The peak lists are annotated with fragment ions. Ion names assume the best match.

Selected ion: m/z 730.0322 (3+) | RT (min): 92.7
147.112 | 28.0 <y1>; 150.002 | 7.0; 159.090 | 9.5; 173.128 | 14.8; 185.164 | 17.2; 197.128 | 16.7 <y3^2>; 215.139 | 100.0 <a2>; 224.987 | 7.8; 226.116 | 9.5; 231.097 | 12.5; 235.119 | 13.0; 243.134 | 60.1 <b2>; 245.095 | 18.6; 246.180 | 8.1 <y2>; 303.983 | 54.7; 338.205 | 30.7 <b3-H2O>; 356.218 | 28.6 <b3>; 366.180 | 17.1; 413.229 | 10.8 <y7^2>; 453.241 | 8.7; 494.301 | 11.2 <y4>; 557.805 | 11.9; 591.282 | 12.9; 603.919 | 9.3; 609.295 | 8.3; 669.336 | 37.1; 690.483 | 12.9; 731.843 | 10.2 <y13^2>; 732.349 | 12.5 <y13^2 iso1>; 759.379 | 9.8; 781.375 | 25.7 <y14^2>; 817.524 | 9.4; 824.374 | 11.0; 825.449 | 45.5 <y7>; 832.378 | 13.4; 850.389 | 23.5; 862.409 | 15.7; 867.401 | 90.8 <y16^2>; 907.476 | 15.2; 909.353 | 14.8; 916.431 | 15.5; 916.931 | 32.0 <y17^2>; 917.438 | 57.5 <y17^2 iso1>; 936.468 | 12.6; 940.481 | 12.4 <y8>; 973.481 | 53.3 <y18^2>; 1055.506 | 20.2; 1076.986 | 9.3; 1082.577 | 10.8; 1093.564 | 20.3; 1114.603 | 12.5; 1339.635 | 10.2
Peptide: EILVGDVGQTVDDPYATFVK, carrying a sodium ion in place of a proton (+21.982 Da) at an undetermined site [0.90]
Protein's organism: Bos taurus

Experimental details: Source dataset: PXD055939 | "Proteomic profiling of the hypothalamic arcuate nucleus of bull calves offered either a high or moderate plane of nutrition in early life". Source species: Bos taurus. Sample conditions: material: hypothalamic arcuate nucleus. Proteolysis was carried out with trypsin. Spectra were acquired by HCD fragmentation; the instrument was Q Exactive HF.